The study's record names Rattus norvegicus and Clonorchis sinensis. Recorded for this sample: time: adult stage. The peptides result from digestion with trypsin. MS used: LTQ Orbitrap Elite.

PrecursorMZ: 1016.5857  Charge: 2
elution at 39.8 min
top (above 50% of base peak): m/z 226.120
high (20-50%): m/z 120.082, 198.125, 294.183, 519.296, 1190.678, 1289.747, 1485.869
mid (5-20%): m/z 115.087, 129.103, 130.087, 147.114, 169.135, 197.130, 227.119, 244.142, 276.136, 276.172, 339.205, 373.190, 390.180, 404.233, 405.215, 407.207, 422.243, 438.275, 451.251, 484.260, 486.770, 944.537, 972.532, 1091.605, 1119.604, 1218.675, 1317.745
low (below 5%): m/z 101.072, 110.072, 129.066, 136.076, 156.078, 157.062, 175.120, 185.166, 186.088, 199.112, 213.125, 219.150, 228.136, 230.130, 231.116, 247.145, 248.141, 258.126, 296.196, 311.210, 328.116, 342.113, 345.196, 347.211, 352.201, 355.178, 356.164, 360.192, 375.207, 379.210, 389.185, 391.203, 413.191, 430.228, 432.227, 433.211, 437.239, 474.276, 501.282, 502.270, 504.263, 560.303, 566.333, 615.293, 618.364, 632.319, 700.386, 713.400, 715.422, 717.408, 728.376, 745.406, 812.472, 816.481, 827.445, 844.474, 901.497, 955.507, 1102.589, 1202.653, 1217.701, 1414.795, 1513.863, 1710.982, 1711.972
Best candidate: SRYPQIVGAFVVPVPQFK
Estimated probability: 99%
Formula: C98H150N24O23 | Precursor mass error: +12.9 ppm | Explained intensity: 66% | Protein: Voltage-dependent anion channel protein 2 (CLF_102045, H2KPI5) | Organism: Clonorchis sinensis | Measured neutral mass: 2031.157 Da
Fragment assignments: 101.072 imm Q; 120.082 imm F; 129.103 y1-H2O+; 130.087 y1-NH3+; 136.076 imm Y; 147.114 y1+; 227.119 b2-NH3+; 228.136 int. VGA; 244.142 b2+; 276.136 int. GAF; 276.172 y2-H2O+; 294.183 y2+; 339.205 int. PQI; 373.190 int. PQF; 375.207 int. VGAF; 379.210 a3+; 389.185 int. YPQ; 390.180 b3-NH3+; 404.233 y3-H2O+; 405.215 y3-NH3+; 407.207 b3+; 422.243 y3+; 438.275 int. PQIV; 486.770 b9++; 501.282 y4-H2O+; 502.270 y4-NH3+; 504.263 b4+; 519.296 y4+; 560.303 b10++; 566.333 y10++; 615.293 b5-NH3+; 618.364 y5+; 632.319 b5+; 715.422 y6+; 717.408 a6+; 728.376 b6-NH3+; 745.406 b6+; 816.481 a7+; 827.445 b7-NH3+; 844.474 b7+; 901.497 b8+; 944.537 a9+; 955.507 b9-NH3+; 972.532 b9+; 1091.605 a10+; 1119.604 b10+; 1190.678 a11+; 1218.675 b11+; 1289.747 a12+; 1317.745 b12+; 1414.795 b13+; 1485.869 a14+; 1513.863 b14+